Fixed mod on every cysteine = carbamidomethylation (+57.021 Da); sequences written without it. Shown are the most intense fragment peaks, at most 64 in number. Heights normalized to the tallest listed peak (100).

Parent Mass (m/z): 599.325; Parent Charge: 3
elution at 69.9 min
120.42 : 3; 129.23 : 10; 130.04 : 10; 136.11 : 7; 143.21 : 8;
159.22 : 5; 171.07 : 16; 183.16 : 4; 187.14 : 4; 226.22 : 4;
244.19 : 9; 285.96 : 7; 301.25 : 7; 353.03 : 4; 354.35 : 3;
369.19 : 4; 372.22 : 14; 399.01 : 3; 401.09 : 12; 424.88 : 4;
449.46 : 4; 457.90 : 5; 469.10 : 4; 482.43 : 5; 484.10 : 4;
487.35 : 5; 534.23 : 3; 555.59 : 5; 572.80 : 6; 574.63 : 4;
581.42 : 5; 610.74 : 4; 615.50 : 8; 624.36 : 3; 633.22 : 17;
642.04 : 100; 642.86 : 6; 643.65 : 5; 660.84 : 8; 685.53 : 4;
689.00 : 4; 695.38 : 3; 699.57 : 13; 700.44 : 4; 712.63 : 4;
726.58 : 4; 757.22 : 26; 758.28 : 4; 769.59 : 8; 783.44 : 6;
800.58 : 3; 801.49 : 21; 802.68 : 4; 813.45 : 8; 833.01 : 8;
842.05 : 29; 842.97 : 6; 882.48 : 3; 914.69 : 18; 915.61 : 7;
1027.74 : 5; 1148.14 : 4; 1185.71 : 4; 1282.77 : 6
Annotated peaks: 129.23: y(1)-H2O+ | 143.21: a(2)+ | 159.22: imm W | 171.07: b(2)+ | 226.22: y(2)-H2O+ | 244.19: y(2)+ | 354.35: y(3)-H2O+ | 372.22: y(3)+ | 401.09: y(6)++ | 457.90: y(7)++ | 487.35: y(4)+ | 615.50: y(5)+ | 633.22: y(11)-H2O++ or y(11)-NH3++ | 642.04: y(11)++ | 699.57: y(12)++ | 757.22: y(13)++ | 769.59: b(8)+ | 783.44: y(6)-H2O+ | 801.49: y(6)+ | 802.68: y(6)+ iso1 | 813.45: y(14)++ | 842.05: y(15)++ | 882.48: b(9)+ | 914.69: y(7)+ | 915.61: y(7)+ iso1 | 1027.74: y(8)+ | 1185.71: y(10)+ | 1282.77: y(11)+
Suggested sequence: LGLDDPGTILWQDKPK
Posterior probability: 99%
Modified residues: none; Elemental formula: C82H130N20O25; Species: Methylorubrum extorquens; Order not fixed by the main ion series: G7-T8, P15-K16

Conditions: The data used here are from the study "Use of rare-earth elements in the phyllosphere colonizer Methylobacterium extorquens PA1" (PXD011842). Sample source (organism): Methylorubrum extorquens PA1. Digestion: trypsin. Setup: Orbitrap Fusion, HCD. Fragments were measured at unit resolution, so match them within 0.5 m/z.